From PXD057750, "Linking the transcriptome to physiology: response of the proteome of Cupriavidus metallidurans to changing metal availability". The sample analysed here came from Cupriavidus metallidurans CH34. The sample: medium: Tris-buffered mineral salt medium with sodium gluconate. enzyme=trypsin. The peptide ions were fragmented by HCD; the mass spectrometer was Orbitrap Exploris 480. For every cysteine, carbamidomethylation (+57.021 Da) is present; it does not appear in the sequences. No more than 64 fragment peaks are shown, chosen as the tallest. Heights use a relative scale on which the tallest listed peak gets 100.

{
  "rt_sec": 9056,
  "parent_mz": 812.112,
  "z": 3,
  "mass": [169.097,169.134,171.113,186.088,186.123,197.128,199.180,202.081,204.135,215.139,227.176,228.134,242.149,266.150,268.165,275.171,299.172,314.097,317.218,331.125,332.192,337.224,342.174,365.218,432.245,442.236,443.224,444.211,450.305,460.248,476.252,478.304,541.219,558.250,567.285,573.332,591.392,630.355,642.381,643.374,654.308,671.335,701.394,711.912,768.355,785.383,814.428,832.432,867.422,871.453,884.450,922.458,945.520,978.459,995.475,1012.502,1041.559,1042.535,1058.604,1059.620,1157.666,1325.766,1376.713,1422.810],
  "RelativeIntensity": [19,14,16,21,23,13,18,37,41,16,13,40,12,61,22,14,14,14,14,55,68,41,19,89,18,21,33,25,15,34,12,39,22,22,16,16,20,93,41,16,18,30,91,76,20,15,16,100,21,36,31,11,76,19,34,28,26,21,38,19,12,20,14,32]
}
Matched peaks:
internal-PA 169.097
internal-AV 171.113
internal-QG 186.088
y2-H2O 186.123
internal-IL-CO 199.180
b2 202.081
y2 204.135
internal-IL 227.176
internal-LN 228.134
internal-LQ 242.149
internal-PPA 266.150
internal-PAV 268.165
y3 275.171
internal-GLQ 299.172
b3-NH3 314.097
b3 331.125
y4 332.192
internal-NLN 342.174
internal-PPAV 365.218
y5-NH3 443.224
b4 444.211
y5 460.248
internal-PPAVI 478.304
b5-NH3 541.219
b5 558.250
y6 573.332
y7 630.355
b6-NH3 654.308
b6 671.335
y8 701.394
y15++ 711.912
b7-NH3 768.355
b7 785.383
y9 832.432
b8-NH3 867.422
b8 884.450
y10 945.520
b9-NH3 995.475
b9 1012.502
y11-NH3 1041.559
y11 1058.604
y12 1157.666
y14 1325.766
b13 1376.713
y15 1422.810
ID: SNELNLNVQPPAVILMAGLQGAGK (99%)
PTMs: none
Chemical formula: C106H180N30O33S
Theoretical neutral mass: 2433.3050 Da
Share of listed intensity explained: 80%
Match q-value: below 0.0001
Protein: Signal recognition particle protein (ffh, Q1LIR0)
Order not fixed by the main ion series: S1-N2, P11-A12, G23-K24